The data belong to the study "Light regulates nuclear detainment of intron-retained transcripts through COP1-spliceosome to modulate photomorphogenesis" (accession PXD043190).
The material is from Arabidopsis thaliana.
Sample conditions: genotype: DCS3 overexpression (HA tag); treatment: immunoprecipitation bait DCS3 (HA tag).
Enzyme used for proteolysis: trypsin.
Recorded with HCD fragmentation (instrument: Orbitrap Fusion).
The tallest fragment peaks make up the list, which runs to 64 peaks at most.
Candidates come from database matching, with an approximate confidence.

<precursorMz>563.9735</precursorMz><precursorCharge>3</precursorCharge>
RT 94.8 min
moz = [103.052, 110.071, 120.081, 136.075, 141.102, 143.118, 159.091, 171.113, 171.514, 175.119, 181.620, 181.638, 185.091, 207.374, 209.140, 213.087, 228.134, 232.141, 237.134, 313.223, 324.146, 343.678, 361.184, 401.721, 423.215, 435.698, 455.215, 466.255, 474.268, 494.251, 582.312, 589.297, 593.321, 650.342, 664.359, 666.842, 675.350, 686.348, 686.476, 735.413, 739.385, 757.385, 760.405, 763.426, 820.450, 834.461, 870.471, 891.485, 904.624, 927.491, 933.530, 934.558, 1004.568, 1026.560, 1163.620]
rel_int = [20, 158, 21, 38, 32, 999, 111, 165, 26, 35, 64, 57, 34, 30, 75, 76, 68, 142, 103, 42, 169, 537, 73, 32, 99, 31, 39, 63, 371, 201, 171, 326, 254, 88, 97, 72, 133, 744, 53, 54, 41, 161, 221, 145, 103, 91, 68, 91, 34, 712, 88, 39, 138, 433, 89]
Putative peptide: GIGIWHVGLAPDLEGR
Confidence in the match: 99%
Formula: C77H120N22O21 | Theoretical neutral mass: 1688.8998 Da | Cleavages seen: 14 of 15 | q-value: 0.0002 | Precursor neutral mass: 1688.899 Da | Order not fixed by the main ion series: G1-I2
Fragment ions:
  175.119 y1 +R
  232.141 y2 +G
  361.184 y3 +E
  474.268 y4 +L
  589.297 y5 +D
  686.348 y6 +P
  343.678 y6²⁺
  757.385 y7 +A
  870.471 y8 +L
  927.491 y9 +G
  1026.560 y10 +V
  1163.620 y11 +H
  582.312 y11²⁺
  675.350 y12²⁺ +W
  760.405 y14²⁺ +GI
  171.113 b2 +GI
  228.134 b3 +G
  664.359 b6 +IWH
  763.426 b7 +V
  820.450 b8 +G
  933.530 b9 +L
  1004.568 b10 +A
  666.842 y12-NH3²⁺
  401.721 b8-H2O²⁺
  143.118 a2
  185.091 PD-CO internal
  209.140 HV-CO internal
  213.087 PD internal
  237.134 HV internal
  324.146 WH internal
  423.215 WHV internal
  455.215 PDLE internal
  494.251 GIWH internal
  110.071 H immonium
  159.091 W immonium